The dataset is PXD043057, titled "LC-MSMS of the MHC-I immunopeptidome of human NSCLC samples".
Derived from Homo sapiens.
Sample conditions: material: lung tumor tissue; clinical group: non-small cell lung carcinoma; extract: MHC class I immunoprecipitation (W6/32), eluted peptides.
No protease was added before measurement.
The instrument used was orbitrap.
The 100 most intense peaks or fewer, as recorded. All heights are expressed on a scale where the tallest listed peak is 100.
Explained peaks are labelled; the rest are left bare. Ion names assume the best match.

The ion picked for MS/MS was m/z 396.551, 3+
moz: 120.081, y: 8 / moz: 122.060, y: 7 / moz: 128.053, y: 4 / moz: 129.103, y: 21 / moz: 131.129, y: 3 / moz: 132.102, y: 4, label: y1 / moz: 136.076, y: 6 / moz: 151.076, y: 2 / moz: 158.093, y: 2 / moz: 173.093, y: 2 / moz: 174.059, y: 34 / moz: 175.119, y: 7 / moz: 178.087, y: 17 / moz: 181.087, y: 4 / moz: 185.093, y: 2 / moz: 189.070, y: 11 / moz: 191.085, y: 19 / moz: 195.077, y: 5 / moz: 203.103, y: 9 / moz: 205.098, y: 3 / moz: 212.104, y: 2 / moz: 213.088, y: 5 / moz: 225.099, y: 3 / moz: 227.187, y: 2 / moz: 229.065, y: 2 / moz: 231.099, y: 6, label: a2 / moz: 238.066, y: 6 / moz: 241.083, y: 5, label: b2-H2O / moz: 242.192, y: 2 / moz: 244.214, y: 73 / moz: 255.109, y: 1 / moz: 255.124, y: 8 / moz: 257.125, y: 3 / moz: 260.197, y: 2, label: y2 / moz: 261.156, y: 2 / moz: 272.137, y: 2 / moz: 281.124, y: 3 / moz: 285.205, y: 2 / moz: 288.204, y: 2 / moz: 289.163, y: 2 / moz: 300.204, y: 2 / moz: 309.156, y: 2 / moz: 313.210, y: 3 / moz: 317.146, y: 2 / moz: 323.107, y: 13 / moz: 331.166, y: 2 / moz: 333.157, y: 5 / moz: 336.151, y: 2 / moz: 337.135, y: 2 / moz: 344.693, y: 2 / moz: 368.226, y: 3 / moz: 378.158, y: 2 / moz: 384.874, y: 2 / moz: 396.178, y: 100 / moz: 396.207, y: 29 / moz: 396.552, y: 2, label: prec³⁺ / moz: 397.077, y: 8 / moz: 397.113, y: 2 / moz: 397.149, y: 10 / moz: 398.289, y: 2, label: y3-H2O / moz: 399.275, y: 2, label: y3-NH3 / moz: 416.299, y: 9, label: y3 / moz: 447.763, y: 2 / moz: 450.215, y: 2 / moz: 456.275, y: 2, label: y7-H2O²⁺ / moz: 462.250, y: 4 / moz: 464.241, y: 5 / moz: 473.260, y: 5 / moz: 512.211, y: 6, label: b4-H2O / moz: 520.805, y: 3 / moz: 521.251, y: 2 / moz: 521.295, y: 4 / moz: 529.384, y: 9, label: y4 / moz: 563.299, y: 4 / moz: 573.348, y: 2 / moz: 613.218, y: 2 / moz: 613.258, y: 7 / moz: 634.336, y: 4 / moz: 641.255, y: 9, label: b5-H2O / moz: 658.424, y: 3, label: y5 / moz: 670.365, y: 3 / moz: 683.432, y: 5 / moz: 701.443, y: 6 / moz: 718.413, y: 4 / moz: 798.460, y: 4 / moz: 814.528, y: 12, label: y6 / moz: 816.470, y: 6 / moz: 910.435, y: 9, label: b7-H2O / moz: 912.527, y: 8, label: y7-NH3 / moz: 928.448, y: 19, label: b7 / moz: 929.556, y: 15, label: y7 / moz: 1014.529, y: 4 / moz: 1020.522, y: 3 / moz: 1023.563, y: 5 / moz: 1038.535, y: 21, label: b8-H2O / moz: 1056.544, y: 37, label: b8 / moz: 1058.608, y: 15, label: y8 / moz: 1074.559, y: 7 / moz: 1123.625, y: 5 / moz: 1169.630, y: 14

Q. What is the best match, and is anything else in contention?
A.
1. EEDREIRKL (confident, 99%)